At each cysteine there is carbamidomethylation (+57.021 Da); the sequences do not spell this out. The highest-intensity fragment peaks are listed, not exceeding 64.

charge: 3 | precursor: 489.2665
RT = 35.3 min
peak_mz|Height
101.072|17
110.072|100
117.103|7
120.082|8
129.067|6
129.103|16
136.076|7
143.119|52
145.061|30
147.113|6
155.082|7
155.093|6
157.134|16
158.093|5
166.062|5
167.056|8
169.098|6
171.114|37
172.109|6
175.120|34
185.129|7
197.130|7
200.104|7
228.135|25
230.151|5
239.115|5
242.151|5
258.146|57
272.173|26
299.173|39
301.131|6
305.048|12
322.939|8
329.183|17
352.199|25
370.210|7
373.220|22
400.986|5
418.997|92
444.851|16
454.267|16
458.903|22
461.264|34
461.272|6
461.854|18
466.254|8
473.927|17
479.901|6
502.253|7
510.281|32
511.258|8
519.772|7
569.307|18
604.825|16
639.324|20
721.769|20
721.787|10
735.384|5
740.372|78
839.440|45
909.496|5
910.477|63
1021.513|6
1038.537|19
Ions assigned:
175.120  y1+ +R
272.173  y2+ +P
373.220  y3+ +T
510.281  y4+ +H
639.324  y5+ +Q[+0.9840]
740.372  y6+ +T
839.440  y7+ +V
910.477  y8+ +A
1038.537  y9+ +Q
519.772  y9++
569.307  y10++ +V
604.825  y11++ +A
145.061  b2+ +SG
258.146  b3+ +L
329.183  b4+ +A
158.093  y1-NH3+
1021.513  y9-NH3+
511.258  y9-NH3++
230.151  a3+
143.119  GL-CO internal
157.134  LA-CO internal
171.114  GL internal
172.109  QA-CO internal
185.129  LA internal
200.104  QA internal
228.135  VQ internal
239.115  HT internal
242.151  GLA internal
299.173  AVQ internal
370.210  AVQA internal
101.072  Imm-Q
110.072  Imm-H
Rank 1: SGLAVQAVTQ[+0.9840]HTPR
Certainty: 99%
Next best: none
Theoretical neutral mass: 1464.7685 Da
Bonds covered: 12 of 13
Source protein: Structure-specific endonuclease subunit SLX4 (SLX4, Q8IY92)
Organism: Homo sapiens
Measured neutral mass: 1464.778 Da
Order taken from the database: S1-G2

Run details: The sample was taken from Homo sapiens. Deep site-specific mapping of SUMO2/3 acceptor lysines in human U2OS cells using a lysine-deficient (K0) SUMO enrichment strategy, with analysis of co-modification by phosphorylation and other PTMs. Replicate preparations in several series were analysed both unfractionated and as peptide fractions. Recorded for this sample: strain: U2OS; material: cells; method: Q Exactive HF; fraction: F3. Digestion protease: trypsin. Fragmentation was done with HCD.